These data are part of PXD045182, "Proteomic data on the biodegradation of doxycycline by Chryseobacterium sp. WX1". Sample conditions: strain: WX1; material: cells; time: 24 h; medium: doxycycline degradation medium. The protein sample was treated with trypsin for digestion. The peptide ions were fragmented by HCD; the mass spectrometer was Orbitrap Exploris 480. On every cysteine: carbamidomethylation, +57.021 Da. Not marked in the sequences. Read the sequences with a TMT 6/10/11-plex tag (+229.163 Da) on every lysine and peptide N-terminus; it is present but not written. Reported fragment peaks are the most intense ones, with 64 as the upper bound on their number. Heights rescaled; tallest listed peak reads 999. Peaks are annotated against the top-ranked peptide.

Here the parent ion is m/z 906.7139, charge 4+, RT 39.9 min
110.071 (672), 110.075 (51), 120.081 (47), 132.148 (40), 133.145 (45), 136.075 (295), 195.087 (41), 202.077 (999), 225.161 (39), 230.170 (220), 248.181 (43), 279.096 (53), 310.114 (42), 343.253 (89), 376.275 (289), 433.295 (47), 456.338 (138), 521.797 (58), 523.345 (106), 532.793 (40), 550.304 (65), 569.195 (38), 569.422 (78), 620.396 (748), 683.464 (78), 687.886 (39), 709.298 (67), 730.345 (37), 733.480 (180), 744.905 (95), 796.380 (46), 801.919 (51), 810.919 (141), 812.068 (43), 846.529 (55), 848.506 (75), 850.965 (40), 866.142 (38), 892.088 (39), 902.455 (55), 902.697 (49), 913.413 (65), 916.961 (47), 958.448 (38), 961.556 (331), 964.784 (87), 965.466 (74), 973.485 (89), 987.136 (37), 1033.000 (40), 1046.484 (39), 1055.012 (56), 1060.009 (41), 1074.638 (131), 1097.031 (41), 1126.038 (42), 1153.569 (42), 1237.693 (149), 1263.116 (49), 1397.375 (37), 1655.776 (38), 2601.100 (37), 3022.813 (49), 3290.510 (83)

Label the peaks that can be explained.
y3 620.40; immonium H 110.07; b6 961.56; immonium Y 136.08; y1 376.28; intact tag 230.17; y4 733.48; b8 1237.69; b2 456.34; b7 1074.64; y2 523.35; b10²⁺ 744.91; b14²⁺ 973.49; b1 343.25; b4 683.46; b3 569.42; y5 848.51; y8²⁺ 550.30; y7²⁺ 521.80; b15²⁺ 1055.01; b5 846.53; precursor-NH3⁴⁺ 902.46; int YD 279.10; b11²⁺ 801.92; b19²⁺ 1263.12; immonium F 120.08; y19³⁺ 796.38; int DGH 310.11; b17-NH3²⁺ 1153.57; b16-NH3²⁺ 1097.03; int GH 195.09; y17-NH3²⁺ 1060.01; b9²⁺ 687.89

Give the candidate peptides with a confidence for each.
LLLNYDIYHNNNDNYTLSDGHGDLPFK (prob. 99%)

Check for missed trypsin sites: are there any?
No missed cleavages.

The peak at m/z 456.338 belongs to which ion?
m/z 456.338 is b2: the first 2 residues (LL), charge 1+.